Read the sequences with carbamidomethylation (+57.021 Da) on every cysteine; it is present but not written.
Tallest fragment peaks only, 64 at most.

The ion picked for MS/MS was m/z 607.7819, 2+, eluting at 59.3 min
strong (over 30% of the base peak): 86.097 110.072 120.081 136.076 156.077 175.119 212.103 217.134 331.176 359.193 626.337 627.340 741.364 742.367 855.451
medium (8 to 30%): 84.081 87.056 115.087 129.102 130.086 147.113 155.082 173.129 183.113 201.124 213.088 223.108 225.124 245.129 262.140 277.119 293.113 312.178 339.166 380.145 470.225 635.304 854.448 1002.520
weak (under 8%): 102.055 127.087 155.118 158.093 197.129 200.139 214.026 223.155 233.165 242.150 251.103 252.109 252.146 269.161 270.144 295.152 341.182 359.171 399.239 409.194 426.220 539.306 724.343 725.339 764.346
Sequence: LSSYEFEPDK
Confidence: near certain, 99%
Mods: none
Formula: C55H79N11O20
Precursor mass error: -0.9 ppm
Share of listed intensity explained: 35%
Backbone bonds with an ion: 6 of 9
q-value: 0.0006
Neutral mass: 1213.549 Da
Specificity: one end was not made by the enzyme
Peak labels: 86.10: L/I immonium, 359.19: y3, 136.08: Y immonium, 120.08: F immonium, 173.13: a2, 147.11: y1, 129.10: y1-H2O, 183.11: b2-H2O, 262.14: y2, 470.23: y4-H2O, 84.08: K-NH3 immonium, 201.12: b2, 130.09: y1-NH3, 635.30: y5, 380.15: int SYE, 341.18: y3-H2O, 764.35: y6, 270.14: b3-H2O, 102.06: E immonium

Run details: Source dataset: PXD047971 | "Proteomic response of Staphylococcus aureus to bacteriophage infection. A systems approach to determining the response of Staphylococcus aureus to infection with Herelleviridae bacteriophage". Sample species: Staphylococcus aureus. Sample conditions: strain: SA191REV (sequence type 239); material: cells; medium: LB. Digest: trypsin. Source instrument: Q Exactive HF.